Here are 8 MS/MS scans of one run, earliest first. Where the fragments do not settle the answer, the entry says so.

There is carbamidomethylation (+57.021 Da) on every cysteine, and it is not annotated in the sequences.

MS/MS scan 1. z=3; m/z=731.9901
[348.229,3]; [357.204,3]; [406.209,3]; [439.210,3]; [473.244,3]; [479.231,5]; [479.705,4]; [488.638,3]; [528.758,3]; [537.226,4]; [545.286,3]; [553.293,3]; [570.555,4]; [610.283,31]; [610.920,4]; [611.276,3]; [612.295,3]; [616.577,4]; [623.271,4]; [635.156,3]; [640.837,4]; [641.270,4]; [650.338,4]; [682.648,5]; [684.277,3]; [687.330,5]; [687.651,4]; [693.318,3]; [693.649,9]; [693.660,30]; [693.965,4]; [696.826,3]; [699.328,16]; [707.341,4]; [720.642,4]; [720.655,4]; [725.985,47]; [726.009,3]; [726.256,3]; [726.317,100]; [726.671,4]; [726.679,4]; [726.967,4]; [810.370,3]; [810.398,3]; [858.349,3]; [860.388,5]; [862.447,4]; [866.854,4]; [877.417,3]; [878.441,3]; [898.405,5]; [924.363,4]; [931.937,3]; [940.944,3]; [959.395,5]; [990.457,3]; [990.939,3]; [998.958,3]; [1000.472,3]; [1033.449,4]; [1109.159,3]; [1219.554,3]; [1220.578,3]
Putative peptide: QSEKPHST[Phospho]PPQSCTSDLSK
Certainty: 0.60
Competing matches: QSEKPHS[Phospho]TPPQSCTSDLSK (prob. 0.40)
These differ only in where the modification sits.
Peak assignments (best match): 439.210 = b8-H3PO4++, 473.244 = b4, 610.283 = y11++, 650.338 = y6, 684.277 = b12-NH3++, 699.328 = p-H3PO4+++, 707.341 = b6, 725.985 = p-H2O+++, 726.317 = p-NH3+++, 810.370 = y7, 858.349 = b15-NH3++, 866.854 = b15++, 877.417 = b8-H3PO4, 924.363 = b16++, 931.937 = b17-H3PO4++, 940.944 = y17-H3PO4++, 1033.449 = y18++, 1219.554 = y11

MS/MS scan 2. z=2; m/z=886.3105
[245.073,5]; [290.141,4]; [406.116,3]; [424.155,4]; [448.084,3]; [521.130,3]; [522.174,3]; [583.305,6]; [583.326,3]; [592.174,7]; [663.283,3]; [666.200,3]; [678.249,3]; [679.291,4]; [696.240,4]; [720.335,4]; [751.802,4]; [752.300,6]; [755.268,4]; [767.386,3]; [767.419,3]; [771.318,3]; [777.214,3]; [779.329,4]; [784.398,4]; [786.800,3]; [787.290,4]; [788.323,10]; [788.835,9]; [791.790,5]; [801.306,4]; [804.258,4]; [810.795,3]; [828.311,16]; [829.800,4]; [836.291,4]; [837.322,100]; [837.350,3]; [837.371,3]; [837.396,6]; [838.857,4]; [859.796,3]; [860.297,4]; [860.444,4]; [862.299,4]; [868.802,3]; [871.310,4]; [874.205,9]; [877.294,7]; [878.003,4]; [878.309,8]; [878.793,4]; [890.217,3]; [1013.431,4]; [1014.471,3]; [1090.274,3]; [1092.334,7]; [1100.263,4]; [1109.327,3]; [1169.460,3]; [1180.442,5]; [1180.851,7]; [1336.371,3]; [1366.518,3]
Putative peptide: THS[Phospho]DAS[Phospho]DDEAFTTSK
Certainty: 0.60
Competing matches: T[Phospho]HSDAS[Phospho]DDEAFTTSK (prob. 0.35)
These differ only in where the modification sits.
Peak assignments (best match): 406.116 = b3, 521.130 = b4, 583.305 = y5, 592.174 = b5, 786.800 = y14-H3PO4++, 804.258 = b14-H2O++, 837.322 = p-H3PO4++, 874.205 = b7, 877.294 = p-H2O++, 1013.431 = y9, 1100.263 = b9-H2O, 1180.442 = y10, 1336.371 = b11, 1366.518 = y12

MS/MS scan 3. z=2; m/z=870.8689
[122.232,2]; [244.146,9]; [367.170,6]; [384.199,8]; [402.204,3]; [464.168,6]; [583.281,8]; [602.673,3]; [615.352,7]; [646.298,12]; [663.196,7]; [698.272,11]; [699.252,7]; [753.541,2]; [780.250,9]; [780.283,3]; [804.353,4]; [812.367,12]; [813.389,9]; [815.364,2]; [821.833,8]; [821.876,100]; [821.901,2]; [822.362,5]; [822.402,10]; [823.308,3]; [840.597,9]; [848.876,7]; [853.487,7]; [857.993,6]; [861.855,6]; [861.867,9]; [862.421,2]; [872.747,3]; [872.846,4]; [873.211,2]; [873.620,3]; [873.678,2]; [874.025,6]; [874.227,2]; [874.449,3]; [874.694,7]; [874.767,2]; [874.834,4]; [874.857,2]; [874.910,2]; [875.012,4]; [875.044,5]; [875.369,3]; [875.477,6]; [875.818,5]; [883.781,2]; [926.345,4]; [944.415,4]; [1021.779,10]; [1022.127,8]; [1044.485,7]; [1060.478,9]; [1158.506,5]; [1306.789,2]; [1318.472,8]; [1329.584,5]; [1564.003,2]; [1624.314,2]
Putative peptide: SRAST[Phospho]DVEMTSSAYR
Certainty: 0.40
Competing matches: S[Phospho]RASTDVEMTSSAYR (prob. 0.35); SRAS[Phospho]TDVEMTSSAYR (prob. 0.15)
These differ only in where the modification sits.
Peak assignments (best match): 384.199 = b4-H2O, 402.204 = b4, 583.281 = y5, 780.283 = b7-NH3, 815.364 = y7, 821.876 = p-H3PO4++, 861.867 = p-H2O++, 926.345 = b8, 944.415 = y8, 1060.478 = b10-H3PO4, 1158.506 = y10

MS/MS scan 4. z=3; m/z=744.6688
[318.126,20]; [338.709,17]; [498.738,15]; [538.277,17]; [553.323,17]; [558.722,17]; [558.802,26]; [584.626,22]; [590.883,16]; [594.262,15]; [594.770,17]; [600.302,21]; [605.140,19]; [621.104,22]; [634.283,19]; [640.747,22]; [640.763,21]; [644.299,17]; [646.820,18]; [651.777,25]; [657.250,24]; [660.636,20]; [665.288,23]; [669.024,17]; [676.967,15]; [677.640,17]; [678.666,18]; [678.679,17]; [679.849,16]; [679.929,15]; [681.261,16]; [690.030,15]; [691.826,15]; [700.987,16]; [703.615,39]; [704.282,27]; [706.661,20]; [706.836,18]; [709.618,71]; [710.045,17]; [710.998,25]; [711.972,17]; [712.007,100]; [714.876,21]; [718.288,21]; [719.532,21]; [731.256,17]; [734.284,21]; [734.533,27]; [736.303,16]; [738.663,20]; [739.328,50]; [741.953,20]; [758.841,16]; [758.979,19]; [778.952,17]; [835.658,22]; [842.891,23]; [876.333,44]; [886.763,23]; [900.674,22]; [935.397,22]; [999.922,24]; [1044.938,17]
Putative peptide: MAEELKPMDTDKES[Phospho]IAESK
Certainty: 0.40
Competing matches: MAEELKPMDT[Phospho]DKESIAESK (prob. 0.10); MAEELKPMDTDKESIAES[Phospho]K (prob. 0.05); another sequence or form (prob. 0.45)
These differ only in where the modification sits.
Peak assignments (best match): 594.262 = y10++, 651.777 = y11++, 700.987 = y18+++, 712.007 = p-H3PO4+++, 738.663 = p-H2O+++, 935.397 = b16++, 999.922 = b17++

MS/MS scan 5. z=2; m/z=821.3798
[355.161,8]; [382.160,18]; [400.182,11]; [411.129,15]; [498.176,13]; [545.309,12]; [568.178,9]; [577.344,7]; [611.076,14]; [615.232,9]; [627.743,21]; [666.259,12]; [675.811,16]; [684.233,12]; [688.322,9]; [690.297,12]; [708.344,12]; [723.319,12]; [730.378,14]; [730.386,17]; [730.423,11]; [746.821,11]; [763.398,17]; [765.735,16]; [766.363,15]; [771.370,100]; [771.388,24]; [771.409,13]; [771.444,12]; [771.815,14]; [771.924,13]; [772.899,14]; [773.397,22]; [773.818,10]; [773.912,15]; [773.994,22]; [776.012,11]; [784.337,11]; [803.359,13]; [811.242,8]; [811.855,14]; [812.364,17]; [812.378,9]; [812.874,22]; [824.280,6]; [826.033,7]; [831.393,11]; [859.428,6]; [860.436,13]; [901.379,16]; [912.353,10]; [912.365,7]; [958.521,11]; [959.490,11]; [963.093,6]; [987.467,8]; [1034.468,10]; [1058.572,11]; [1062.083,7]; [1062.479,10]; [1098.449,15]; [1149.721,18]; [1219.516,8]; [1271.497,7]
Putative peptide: KDSS[Phospho]SVVEWTQAPK
Certainty: 0.40
Competing matches: KDS[Phospho]SSVVEWTQAPK (prob. 0.30); KDSSS[Phospho]VVEWTQAPK (prob. 0.20)
These differ only in where the modification sits.
Peak assignments (best match): 400.182 = b4-H3PO4, 666.259 = b6-H2O, 708.344 = y13-H3PO4++, 730.386 = y6, 812.378 = p-H2O++, 812.874 = p-NH3++, 859.428 = y7, 912.365 = b8, 1098.449 = b9

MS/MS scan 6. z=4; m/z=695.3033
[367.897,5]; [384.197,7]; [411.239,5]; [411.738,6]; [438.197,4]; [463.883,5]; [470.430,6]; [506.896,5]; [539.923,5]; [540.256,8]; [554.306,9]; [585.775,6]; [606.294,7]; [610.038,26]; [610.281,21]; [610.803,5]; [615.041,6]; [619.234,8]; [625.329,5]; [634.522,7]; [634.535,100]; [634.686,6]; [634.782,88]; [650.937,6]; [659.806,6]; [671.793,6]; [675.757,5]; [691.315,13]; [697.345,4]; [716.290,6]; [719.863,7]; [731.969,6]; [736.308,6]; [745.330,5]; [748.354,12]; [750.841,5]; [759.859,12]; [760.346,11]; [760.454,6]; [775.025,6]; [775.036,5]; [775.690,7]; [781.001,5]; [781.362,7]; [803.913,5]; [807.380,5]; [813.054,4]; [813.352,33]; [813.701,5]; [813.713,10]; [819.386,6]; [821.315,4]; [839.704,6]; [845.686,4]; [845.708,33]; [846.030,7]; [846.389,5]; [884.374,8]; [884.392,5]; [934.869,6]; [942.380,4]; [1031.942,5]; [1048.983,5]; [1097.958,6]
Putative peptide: DQPPFGDSDDSVEADKSS[Phospho]PGIHLER
Certainty: 0.55
Competing matches: DQPPFGDSDDSVEADKS[Phospho]SPGIHLER (prob. 0.20); DQPPFGDSDDS[Phospho]VEADKSSPGIHLER (prob. 0.05); another sequence or form (prob. 0.20)
These differ only in where the modification sits.
Peak assignments (best match): 411.239 = y7++, 438.197 = b4, 463.883 = y12+++, 506.896 = y13+++, 539.923 = y14+++, 540.256 = y14+++ M+1, 554.306 = y4, 619.234 = int. PFGDSD, 659.806 = y11++, 731.969 = y20+++, 750.841 = y13-H2O++, 759.859 = y13++, 781.001 = y21+++, 803.913 = y15-H3PO4++, 813.352 = y22+++, 845.708 = y23+++

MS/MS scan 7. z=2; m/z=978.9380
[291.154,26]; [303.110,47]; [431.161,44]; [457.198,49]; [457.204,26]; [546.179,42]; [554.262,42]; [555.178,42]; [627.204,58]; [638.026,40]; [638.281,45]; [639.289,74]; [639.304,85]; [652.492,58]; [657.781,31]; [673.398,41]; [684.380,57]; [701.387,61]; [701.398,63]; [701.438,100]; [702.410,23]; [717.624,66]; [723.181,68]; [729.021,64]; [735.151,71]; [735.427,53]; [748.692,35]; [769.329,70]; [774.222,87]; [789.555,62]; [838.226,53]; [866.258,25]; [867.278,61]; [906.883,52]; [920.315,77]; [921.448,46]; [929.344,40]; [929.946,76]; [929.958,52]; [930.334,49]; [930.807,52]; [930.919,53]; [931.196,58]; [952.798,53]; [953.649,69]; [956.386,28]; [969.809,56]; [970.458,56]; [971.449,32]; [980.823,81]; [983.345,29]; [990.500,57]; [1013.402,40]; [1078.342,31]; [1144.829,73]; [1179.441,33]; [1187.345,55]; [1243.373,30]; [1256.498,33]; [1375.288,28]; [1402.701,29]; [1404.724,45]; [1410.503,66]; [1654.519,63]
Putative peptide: SDKGS[Phospho]PGEDGFVPSALGTR
Certainty: 0.35
Competing matches: S[Phospho]DKGSPGEDGFVPSALGTR (prob. 0.25); another sequence or form (prob. 0.40)
These differ only in where the modification sits.
Peak assignments (best match): 457.204 = b5-H3PO4, 554.262 = b6-H3PO4, 555.178 = b5, 684.380 = y7-NH3, 701.398 = y7, 929.946 = p-H3PO4++, 1256.498 = b12, 1402.701 = y14

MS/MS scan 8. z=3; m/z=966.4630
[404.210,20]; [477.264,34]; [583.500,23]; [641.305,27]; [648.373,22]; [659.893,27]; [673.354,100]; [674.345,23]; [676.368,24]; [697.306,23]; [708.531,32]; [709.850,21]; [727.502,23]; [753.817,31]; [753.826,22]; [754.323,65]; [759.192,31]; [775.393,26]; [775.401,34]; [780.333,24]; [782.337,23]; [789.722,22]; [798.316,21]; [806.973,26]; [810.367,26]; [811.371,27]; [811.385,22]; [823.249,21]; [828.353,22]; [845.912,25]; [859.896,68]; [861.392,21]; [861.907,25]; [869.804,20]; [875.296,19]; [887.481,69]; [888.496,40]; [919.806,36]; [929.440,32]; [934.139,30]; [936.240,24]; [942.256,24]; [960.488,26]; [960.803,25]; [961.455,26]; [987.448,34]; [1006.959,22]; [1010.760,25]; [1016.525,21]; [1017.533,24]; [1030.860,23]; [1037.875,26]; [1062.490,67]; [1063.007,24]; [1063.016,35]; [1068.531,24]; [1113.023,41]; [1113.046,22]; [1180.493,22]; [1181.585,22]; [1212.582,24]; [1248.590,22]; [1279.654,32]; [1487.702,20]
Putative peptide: KKPEDS[Phospho]PSDDDVLIVYELTPTAEQK
Certainty: 0.75
Competing matches: KKPEDSPS[Phospho]DDDVLIVYELTPTAEQK (prob. 0.15)
These differ only in where the modification sits.
Peak assignments (best match): 404.210 = y3, 673.354 = y6, 753.826 = b13++, 810.367 = b14++, 859.896 = b15++, 887.481 = y8, 960.803 = p-NH3+++, 1016.525 = y9, 1017.533 = y9 M+1, 1062.490 = b18++, 1113.023 = b19++

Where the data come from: Taxonomy: Homo sapiens. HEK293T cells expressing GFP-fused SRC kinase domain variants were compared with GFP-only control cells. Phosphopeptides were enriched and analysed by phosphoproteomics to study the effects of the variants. Sample conditions: strain: HEK293T; material: cell lysate; extract: TiO2 phosphopeptide enrichment; genotype: GFP only (control). Peptides were produced with trypsin as the protease.